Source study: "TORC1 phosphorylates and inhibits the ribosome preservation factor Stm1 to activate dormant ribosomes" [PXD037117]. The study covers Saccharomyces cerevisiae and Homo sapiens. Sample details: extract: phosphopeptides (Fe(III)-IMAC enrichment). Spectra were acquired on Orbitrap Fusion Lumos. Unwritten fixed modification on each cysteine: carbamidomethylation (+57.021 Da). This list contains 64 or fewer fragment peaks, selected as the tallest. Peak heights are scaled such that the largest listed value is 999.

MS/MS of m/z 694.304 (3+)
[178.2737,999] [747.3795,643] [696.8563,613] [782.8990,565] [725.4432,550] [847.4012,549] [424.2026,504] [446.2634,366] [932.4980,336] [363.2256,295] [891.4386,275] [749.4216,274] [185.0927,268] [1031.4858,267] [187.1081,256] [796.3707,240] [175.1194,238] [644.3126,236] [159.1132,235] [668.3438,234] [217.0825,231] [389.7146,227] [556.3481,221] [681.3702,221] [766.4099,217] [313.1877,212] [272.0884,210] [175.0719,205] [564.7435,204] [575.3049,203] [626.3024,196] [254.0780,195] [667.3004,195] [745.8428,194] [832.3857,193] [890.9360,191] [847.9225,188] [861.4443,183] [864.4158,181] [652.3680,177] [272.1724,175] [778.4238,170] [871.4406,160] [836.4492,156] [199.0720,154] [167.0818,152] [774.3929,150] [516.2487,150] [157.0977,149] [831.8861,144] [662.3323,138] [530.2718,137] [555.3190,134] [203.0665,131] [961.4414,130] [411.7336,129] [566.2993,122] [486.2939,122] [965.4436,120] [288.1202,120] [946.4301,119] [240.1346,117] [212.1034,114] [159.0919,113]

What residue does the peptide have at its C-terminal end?
That is arginine (R).

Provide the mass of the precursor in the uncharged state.
2079.890 Da. Working: subtract the proton mass 1.00728 from the m/z, then multiply by 3.

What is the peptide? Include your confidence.
DSSEATGWEEPS(ph)PPSIRR
ID confidence: 0.98
Runners-up: -

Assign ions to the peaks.
747.3795: y13-H3PO4²⁺; 696.8563: y12-H3PO4²⁺; 782.8990: y14-H3PO4²⁺; 725.4432: y6; 446.2634: y8-H3PO4²⁺; 363.2256: y6²⁺; 891.4386: y16-H3PO4²⁺+i; 796.3707: y13²⁺; 175.1194: y1; 668.3438: y11-H3PO4²⁺; 272.0884: b3-H2O; 175.0719: a2; 575.3049: y10-H3PO4²⁺; 745.8428: y12²⁺; 832.3857: y14²⁺+i; 890.9360: y16-H3PO4²⁺; 831.8861: y14²⁺; 203.0665: b2; 288.1202: int. SEA; 159.0919: immonium W

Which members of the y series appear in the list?
y1, y6, y12, y13 and y14.

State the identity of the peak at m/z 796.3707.
Ion y13²⁺ is the peak at m/z 796.3707: the last 13 residues (TGWEEPSPPSIRR), charge 2+.

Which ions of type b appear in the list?
b2.